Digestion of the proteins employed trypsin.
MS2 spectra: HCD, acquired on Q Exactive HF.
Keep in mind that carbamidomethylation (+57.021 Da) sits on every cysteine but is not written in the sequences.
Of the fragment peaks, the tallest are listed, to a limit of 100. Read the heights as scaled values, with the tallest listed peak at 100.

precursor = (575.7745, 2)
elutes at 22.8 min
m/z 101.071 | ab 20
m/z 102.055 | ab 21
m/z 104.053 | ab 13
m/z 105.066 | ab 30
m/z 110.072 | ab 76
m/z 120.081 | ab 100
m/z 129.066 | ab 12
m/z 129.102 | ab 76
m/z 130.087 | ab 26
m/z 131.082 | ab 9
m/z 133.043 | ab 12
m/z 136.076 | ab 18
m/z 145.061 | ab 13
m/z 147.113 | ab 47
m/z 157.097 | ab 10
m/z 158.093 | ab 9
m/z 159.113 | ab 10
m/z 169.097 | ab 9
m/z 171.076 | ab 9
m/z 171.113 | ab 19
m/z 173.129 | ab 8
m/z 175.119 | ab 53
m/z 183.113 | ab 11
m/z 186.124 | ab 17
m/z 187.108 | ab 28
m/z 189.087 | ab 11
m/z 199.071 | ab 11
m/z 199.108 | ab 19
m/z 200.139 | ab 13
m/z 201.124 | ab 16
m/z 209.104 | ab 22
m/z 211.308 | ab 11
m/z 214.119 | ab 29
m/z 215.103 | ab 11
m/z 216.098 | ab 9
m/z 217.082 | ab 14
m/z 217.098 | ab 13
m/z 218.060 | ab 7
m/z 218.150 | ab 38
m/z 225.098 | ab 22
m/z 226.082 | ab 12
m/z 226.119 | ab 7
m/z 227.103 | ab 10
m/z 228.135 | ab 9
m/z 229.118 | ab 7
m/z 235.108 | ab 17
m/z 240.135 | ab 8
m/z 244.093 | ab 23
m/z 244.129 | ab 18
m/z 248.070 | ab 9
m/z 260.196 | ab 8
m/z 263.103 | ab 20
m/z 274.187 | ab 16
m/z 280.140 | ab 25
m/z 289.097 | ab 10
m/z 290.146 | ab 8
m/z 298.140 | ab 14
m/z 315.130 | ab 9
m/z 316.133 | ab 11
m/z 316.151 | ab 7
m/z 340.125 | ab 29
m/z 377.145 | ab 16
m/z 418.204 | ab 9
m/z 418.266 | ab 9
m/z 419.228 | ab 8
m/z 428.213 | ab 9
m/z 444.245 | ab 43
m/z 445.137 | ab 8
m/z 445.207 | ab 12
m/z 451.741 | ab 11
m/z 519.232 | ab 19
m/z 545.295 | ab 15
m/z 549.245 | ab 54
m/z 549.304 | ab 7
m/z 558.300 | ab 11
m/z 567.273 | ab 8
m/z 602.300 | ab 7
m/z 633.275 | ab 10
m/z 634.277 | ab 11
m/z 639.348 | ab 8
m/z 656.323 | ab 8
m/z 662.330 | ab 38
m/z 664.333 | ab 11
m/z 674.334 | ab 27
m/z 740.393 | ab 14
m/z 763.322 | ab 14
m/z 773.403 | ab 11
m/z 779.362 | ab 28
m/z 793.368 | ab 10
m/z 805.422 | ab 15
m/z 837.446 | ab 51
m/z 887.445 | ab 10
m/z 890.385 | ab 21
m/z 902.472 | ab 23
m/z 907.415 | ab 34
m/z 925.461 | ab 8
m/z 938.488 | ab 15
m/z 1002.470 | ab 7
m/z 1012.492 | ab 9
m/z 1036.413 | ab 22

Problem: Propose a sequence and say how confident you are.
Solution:
#1 SGVQDDMTVAK, firm

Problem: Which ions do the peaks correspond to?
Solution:
imm Q: 101.071
imm M: 104.053
y1-H2O+: 129.102
y1-NH3+: 130.087
b2+: 145.061
y1+: 147.113
y2-H2O+: 200.139
y2-NH3+: 201.124
y2+: 218.150
b3-H2O+: 226.119
b3+: 244.129
y4+: 418.266
y8-H2O++: 445.207
y5+: 549.304
y6+: 664.333
y7+: 779.362
y8-NH3+: 890.385
y8+: 907.415

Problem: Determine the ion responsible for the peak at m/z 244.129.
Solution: m/z 244.129 = b3+; the first 3 residues (SGV), charge 1+.

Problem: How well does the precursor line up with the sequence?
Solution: Since the calculated m/z is 575.7741, the error works out to +0.7 ppm.

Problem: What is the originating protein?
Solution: Aldehyde dehydrogenase, mitochondrial-like (LOC116289167, A0A6P8H691, Actinia tenebrosa), residues 411 to 421.

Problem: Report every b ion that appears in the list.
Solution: b2 and b3.